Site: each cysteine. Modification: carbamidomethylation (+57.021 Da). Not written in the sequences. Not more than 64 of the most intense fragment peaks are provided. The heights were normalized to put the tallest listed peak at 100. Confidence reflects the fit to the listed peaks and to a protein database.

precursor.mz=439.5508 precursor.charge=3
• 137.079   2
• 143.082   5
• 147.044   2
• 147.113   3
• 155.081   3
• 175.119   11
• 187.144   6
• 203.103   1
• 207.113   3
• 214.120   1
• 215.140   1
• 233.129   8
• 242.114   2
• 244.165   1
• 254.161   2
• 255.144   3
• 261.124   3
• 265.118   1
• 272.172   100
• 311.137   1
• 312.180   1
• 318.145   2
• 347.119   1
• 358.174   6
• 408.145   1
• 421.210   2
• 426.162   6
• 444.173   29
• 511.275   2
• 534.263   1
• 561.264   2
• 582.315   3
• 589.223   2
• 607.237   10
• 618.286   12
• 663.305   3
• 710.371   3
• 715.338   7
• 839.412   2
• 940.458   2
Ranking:
* AAAYTEQAAQHR, fairly high
Modifications: none
Molecular formula: C55H85N19O19
Calculated monoisotopic mass: 1315.6269 Da
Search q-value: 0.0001
Residues the ladder does not order: A9-Q10
Peak assignments:
- 143.082: b2
- 175.119: y1
- 214.120: b3
- 312.180: y2
- 511.275: y4
- 582.315: y5
- 710.371: y6
- 839.412: y7
- 940.458: y8

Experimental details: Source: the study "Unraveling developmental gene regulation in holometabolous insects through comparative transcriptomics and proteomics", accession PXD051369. Sample species: Bombyx mori. Conditions of this sample: material: whole animal; time: pupa, day 3 post-pupation; stage: pupa. enzyme=trypsin. Peptides were fragmented with HCD and the spectra were recorded on Orbitrap Exploris 480.